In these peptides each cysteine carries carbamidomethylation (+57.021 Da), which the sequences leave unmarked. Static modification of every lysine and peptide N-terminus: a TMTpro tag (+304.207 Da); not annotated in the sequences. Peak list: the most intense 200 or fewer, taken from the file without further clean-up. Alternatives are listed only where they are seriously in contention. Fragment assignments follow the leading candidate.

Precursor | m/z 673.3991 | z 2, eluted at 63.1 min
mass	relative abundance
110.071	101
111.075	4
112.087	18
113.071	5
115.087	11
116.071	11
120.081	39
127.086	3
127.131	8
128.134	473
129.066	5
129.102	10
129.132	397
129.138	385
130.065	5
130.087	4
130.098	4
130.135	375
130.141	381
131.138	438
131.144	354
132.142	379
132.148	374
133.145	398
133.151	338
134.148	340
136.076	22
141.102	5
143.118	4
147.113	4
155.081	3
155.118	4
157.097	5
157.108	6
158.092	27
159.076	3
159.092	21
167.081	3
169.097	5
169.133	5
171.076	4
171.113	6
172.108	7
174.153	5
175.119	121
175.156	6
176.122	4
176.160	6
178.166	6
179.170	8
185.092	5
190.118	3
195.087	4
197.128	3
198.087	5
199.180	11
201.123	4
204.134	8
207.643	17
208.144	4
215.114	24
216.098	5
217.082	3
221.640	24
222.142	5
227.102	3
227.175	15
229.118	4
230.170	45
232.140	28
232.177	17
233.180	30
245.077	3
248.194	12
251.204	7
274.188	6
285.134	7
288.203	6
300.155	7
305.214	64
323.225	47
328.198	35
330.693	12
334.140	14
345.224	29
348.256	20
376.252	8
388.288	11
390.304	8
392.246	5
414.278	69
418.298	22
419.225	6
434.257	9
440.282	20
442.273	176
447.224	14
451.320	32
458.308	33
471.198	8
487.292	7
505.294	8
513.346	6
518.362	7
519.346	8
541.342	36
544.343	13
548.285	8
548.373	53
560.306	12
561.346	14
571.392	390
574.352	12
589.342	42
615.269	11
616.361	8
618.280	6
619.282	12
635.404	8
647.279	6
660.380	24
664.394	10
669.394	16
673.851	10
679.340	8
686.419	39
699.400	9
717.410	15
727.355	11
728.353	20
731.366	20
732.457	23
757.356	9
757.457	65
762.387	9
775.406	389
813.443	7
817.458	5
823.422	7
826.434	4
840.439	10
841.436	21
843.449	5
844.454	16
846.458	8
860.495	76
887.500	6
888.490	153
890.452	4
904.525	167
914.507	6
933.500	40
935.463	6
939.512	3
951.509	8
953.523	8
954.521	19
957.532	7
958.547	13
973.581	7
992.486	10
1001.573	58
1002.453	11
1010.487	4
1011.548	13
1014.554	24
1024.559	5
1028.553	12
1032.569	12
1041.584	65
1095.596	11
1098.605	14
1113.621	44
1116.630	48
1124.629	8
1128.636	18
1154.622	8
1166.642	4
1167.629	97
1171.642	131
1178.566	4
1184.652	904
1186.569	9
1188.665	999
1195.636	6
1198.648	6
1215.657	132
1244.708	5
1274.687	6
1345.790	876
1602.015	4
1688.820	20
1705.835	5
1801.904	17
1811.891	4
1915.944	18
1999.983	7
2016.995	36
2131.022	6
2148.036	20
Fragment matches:
ion	m/z
y1 +R	175.119
y2 +G	232.140
y3 +L	345.224
y4 +I	458.308
y5 +I	571.392
y6 +D	686.419
y7 +A	757.457
y8 +F	904.525
b1 +H	442.273
b2 +F	589.342
b3 +A	660.380
b4 +D	775.406
b5 +I	888.490
b6 +I	1001.573
y1-18	157.108
y1-17	158.092
y2-17	215.114
y3-17	328.198
y6-17	669.394
y8-17	887.500
a1	414.278
a2	561.346
a5	860.495
a6	973.581
precursor-18^2+	664.394
precursor	1345.790
internal-ADI	300.155
internal-FAD	334.140
internal-FADI	447.224
imm(H)	110.071
imm(R-17)	112.087
imm(F)	120.081
tag ion	305.214
reporter ion	127.131
reporter ion	128.134
reporter ion	129.132
reporter ion	129.138
reporter ion	130.135
reporter ion	130.141
reporter ion	131.138
reporter ion	131.144
reporter ion	132.142
reporter ion	132.148
reporter ion	133.145
reporter ion	133.151
reporter ion	134.148
imm(H) M+1	111.075
y1 M+1	176.122
Peptide: HFADIILGR
Posterior probability: 0.99
Next best: none close
Precursor mass error: -0.2 ppm | Bonds covered: 8 of 8

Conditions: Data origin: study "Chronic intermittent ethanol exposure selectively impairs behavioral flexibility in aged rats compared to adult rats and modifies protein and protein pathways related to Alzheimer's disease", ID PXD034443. The sample was taken from Rattus norvegicus. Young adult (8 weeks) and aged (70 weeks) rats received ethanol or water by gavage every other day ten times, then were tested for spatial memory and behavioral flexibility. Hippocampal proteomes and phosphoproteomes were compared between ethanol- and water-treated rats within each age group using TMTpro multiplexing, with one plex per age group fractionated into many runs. Sample details: material: hippocampus; time: aged (70 weeks old at start); tmt mix: ethanol gavage and water gavage rats; fraction: 15. The protease used was trypsin. The instrument used was Q Exactive HF.